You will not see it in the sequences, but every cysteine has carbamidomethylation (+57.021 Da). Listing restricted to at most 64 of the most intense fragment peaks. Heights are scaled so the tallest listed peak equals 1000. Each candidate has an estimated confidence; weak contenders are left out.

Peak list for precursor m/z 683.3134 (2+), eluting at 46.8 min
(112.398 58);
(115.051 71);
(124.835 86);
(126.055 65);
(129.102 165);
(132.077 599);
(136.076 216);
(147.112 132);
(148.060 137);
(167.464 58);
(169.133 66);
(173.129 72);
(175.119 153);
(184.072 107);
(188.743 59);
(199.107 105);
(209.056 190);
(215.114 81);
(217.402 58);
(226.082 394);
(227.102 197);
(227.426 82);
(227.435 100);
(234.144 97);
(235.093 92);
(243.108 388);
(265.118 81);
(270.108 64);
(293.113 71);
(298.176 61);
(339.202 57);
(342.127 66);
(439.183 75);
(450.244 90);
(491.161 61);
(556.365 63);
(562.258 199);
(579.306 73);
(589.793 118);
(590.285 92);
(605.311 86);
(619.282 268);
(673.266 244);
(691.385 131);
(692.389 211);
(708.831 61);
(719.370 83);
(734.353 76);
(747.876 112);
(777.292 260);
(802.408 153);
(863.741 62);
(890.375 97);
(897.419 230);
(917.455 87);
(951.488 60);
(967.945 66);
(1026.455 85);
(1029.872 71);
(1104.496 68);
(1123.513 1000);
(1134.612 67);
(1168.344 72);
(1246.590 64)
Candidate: NQPEYEEEISK
Est. probability: 0.99
PTMs: none; Molecular formula: C58H88N14O24; Monoisotopic mass: 1364.6096 Da; Bonds covered: 7 of 10; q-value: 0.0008; Organism: Homo sapiens; Measured neutral mass: 1364.612 Da; Cleavage: one end was not made by the enzyme; Order not shown by the fragments: N1-Q2, E7-I9
Fragment matches: {"y9": 1123.513, "b2-NH3": 226.082, "b2": 243.108, "PEYEEE internal": 777.292, "y7": 897.419, "imm(Y)": 136.076, "y9²⁺": 562.258, "y1-H2O": 129.102, "y1": 147.112, "y2": 234.144, "y5": 605.311, "y8": 1026.455, "a2": 215.114, "y6": 734.353}

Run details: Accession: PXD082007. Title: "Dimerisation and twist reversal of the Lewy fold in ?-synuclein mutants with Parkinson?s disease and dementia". The sample was sourced from Homo sapiens. Conditions of this sample: material: brain; extract: sarkosyl-insoluble fraction; clinical group: Parkinson's disease; method: label-free LC-MS/MS, Q Exactive Plus. The enzyme used for digestion was trypsin. The fragments were produced by HCD.